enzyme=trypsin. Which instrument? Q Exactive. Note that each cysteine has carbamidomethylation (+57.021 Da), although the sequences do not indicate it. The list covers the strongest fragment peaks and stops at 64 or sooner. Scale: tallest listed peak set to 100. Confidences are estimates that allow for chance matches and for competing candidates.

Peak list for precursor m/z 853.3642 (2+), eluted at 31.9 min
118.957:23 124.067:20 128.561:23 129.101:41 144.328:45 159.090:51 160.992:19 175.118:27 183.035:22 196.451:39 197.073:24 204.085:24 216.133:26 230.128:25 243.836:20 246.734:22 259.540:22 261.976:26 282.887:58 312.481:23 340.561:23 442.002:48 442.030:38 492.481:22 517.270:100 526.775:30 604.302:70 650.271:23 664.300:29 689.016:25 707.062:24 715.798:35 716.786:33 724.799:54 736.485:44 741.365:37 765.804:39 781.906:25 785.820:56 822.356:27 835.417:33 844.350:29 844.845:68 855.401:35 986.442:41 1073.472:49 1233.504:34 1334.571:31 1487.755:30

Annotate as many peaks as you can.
{"175.118": "y1", "517.270": "y5", "604.302": "y6", "741.365": "y7", "855.401": "y8", "986.442": "y9", "1073.472": "y10", "1233.504": "y11", "724.799": "y13++", "715.798": "y13-H2O++", "230.128": "a2", "844.350": "prec-H2O++", "844.845": "prec-NH3++", "159.090": "W immonium"}

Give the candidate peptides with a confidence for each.
WANTCSMNHSPASSR
P(correct): 0.99